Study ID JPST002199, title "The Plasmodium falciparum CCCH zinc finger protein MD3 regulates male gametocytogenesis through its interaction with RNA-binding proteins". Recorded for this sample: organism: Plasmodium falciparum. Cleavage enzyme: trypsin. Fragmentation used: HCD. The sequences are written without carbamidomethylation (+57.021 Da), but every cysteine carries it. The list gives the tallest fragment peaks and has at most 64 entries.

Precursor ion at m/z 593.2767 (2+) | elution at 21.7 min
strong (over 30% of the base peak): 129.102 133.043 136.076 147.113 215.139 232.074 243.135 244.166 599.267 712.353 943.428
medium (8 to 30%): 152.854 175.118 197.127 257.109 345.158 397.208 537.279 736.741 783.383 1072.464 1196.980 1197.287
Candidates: {"IECAISDSYK": "almost certain, 99%"}
Chemical formula: C50H80N12O19S | Calculated monoisotopic mass: 1184.5383 Da | Error: +0.4 ppm | Backbone bonds with an ion: 7 of 9 | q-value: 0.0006 | Residues whose order the peaks leave open: S6-D7, S8-Y9
Fragment ions: y1 +K at 147.11, y3 +SY at 397.21, y5 +SD at 599.27, y6 +I at 712.35, y7 +A at 783.38, y8 +C at 943.43, y9 +E at 1072.46, b2 +IE at 243.14, y1-H2O at 129.10, a2 at 215.14, int CA at 232.07, int CAI at 345.16, imm C(cam) at 133.04, imm Y at 136.08